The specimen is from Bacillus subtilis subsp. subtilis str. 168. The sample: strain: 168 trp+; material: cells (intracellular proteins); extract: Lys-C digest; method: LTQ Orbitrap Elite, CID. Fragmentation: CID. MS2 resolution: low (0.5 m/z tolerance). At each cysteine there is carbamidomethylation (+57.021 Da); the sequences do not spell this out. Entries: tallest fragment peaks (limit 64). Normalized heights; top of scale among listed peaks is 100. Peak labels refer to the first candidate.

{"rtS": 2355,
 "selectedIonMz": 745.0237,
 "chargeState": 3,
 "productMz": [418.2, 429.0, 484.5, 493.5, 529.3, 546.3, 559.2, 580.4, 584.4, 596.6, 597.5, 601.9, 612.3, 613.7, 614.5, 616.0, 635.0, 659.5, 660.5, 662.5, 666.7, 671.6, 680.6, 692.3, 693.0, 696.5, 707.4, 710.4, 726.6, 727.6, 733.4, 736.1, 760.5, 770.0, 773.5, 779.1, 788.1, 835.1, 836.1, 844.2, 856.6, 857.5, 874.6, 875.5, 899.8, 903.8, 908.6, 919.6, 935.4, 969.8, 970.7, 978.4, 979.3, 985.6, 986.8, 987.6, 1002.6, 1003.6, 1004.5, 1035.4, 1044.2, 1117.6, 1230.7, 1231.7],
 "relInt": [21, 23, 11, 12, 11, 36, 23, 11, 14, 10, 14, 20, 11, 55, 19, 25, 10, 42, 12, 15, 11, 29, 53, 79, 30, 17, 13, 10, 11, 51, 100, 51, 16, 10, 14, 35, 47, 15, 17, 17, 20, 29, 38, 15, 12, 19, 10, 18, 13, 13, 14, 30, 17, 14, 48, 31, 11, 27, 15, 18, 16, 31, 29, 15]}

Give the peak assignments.
y4 = 418.2, y5 = 546.3, y6 = 659.5, y7 = 760.5, y8 = 874.6, y9 = 1003.6, y18^2 = 986.8, b9 = 1002.6, b10 = 1117.6, b11 = 1230.7, b11^2 = 616.0, b12^2 = 680.6, b14^2 = 788.1, b16^2 = 908.6, y5-NH3 = 529.3, y8-H2O = 856.6, b14-H2O^2 = 779.1, b18-H2O^2 = 970.7, y10^2 or b10^2 = 559.2, y15^2 or y8-NH3 = 857.5, y6 isotope = 660.5, y8 isotope = 875.5, y9 isotope = 1004.5

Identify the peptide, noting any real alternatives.
#1 FLSTAHTDEDIENTIQAAEK, confident, 99%

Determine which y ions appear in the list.
y4, y5, y6, y7, y8, y9 and y18.

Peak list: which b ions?
b9, b10, b11, b12, b14 and b16.

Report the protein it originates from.
Glutamate-1-semialdehyde 2,1-aminomutase (hemL, P30949), residues 403 to 422.